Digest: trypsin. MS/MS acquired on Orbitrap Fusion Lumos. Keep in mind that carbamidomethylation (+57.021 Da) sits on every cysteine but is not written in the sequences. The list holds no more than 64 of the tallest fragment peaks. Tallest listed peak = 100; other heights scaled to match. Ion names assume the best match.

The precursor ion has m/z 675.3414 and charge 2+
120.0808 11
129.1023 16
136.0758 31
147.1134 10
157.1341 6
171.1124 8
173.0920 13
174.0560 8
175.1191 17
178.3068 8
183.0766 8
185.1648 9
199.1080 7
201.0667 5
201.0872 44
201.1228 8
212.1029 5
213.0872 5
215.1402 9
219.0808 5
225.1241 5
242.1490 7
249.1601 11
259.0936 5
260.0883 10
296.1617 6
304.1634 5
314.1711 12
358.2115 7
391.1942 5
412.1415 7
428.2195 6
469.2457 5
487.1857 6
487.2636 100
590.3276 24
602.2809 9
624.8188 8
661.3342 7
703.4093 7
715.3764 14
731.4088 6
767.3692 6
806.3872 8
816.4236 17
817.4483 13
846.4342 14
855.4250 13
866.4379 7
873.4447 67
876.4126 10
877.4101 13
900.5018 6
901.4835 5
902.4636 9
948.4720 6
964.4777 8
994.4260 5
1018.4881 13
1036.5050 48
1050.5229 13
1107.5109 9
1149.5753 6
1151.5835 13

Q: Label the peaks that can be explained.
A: {"175.12": "y(1) +R", "487.26": "y(4) +PNT", "715.38": "y(6) +LD", "816.42": "y(7) +T", "873.44": "y(8) +G", "1036.51": "y(9) +Y", "201.09": "b(2) +EA", "314.17": "b(3) +L", "855.43": "y(8)-H2O", "428.22": "y(8)-H2O 2+", "1018.49": "y(9)-H2O", "183.08": "b(2)-H2O", "296.16": "b(3)-H2O", "173.09": "a(2)", "212.10": "internal-PN", "213.09": "internal-DP", "215.14": "internal-TL", "136.08": "immonium Y"}

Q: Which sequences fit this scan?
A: EALYGTLDPNTR
Match confidence: 99%

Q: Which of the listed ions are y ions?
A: y1, y4, y6, y7, y8 and y9.